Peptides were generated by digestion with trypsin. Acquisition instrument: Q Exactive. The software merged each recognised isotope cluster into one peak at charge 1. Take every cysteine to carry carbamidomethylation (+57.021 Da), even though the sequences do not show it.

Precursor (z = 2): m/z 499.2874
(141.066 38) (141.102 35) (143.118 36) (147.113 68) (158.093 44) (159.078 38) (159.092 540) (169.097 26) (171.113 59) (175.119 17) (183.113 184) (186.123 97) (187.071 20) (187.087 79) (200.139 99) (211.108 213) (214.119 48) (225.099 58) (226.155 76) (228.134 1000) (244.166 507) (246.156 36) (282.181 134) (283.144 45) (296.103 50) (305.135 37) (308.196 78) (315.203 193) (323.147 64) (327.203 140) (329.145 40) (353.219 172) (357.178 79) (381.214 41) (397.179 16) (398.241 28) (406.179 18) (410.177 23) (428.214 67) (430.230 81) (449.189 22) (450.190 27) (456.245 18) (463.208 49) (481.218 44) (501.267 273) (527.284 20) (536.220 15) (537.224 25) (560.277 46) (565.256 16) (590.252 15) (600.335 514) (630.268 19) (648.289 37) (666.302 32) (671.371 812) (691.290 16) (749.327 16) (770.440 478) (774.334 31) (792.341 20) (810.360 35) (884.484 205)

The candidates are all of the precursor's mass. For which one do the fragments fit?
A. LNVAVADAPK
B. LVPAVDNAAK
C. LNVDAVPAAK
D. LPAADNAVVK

The answer is LNVAVADAPK, option A.

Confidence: almost certain
Annotation:
internal AP-CO 141.10
internal VA-CO 143.12
y(1) 147.11
internal AD-CO 159.08
internal AP 169.10
internal VA 171.11
internal NV-CO 186.12
internal AD 187.07
a(2) 200.14
b(2)-NH3 211.11
internal NV 214.12
y(2)-H2O 226.16
b(2) 228.13
y(2) 244.17
y(3) 315.20
b(3) 327.20
internal AVAD 357.18
b(4)-NH3 381.21
b(4) 398.24
y(4) 430.23
y(5) 501.27
y(6) 600.34
y(7) 671.37
y(8) 770.44
y(9) 884.48